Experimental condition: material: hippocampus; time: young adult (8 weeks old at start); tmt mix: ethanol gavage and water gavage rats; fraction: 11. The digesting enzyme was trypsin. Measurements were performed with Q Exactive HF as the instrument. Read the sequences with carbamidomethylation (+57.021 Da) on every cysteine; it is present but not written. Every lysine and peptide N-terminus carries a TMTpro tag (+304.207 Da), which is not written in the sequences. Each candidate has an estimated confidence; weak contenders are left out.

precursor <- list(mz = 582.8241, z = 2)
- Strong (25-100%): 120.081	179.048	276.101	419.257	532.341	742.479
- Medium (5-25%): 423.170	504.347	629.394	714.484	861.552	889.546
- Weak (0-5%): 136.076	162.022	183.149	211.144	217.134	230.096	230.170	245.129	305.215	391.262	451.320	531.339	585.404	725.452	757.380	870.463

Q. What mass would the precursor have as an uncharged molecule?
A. The m/z less the proton mass (1.00728), all multiplied by 2, is 1163.634 Da.

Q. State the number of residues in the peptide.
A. 7 amino acid residues.

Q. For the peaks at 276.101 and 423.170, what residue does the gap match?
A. It works out to 147.069, which fits phenylalanine (F) (residue mass 147.068).

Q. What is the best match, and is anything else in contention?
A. {"NIPIFPC": "99%"}

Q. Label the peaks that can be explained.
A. [(179.05, "y1"), (276.10, "y2"), (423.17, "y3"), (419.26, "b1"), (532.34, "b2"), (629.39, "b3"), (742.48, "b4"), (889.55, "b5"), (725.45, "b4-NH3"), (391.26, "a1"), (504.35, "a2"), (714.48, "a4"), (861.55, "a5"), (183.15, "int. IP-CO"), (211.14, "int. IP"), (217.13, "int. FP-CO"), (245.13, "int. FP"), (120.08, "Imm-F"), (305.22, "tag ion")]

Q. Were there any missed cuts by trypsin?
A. No, none.

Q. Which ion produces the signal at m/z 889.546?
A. m/z 889.546 represents b5, namely the first 5 residues (NIPIF), charge 1+.